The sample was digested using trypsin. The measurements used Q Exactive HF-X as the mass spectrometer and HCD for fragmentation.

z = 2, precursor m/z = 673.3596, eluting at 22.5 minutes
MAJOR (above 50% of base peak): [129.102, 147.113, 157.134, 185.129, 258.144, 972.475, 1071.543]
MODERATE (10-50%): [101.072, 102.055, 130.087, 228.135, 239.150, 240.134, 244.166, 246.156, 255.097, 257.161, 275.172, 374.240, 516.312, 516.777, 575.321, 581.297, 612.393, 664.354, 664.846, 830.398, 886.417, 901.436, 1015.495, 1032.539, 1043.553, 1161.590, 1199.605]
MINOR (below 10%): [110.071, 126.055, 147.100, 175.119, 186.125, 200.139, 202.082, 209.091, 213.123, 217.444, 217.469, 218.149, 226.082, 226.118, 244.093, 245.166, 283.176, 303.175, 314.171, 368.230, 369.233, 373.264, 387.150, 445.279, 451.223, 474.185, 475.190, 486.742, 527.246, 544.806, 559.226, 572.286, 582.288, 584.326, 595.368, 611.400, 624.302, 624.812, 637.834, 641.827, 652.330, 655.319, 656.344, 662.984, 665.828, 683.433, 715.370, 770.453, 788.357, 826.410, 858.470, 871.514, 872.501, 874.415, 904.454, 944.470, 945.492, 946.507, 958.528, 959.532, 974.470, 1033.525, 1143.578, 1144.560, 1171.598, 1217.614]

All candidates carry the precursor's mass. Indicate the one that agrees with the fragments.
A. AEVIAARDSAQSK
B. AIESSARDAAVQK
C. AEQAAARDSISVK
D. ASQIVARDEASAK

Answer: B, AIESSARDAAVQK.

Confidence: confident
Identified fragments: {"b11+": 1071.54, "a2+": 157.13, "y1-H2O+": 129.10, "y2-NH3+": 258.14, "b10+": 972.48, "y1+": 147.11, "b2+": 185.13, "y2-H2O+": 257.16, "y2+": 275.17, "a11+": 1043.55, "b12+": 1199.61, "p-NH3++": 664.85, "y11+": 1161.59, "y1-NH3+": 130.09, "y11++": 581.30, "b8+": 830.40, "immonium Q": 101.07, "y10+": 1032.54, "y3+": 374.24, "y10++": 516.78, "y5+": 516.31, "int VQ": 228.14, "p-H2O++": 664.35, "b9+": 901.44, "immonium E": 102.06, "y12++": 637.83, "b10++": 486.74, "b3+": 314.17, "y11-NH3+": 1144.56, "b9++": 451.22, "y8+": 858.47, "y11-H2O++": 572.29, "y4+": 445.28, "b7+": 715.37, "y11-H2O+": 1143.58, "int VQ-CO": 200.14}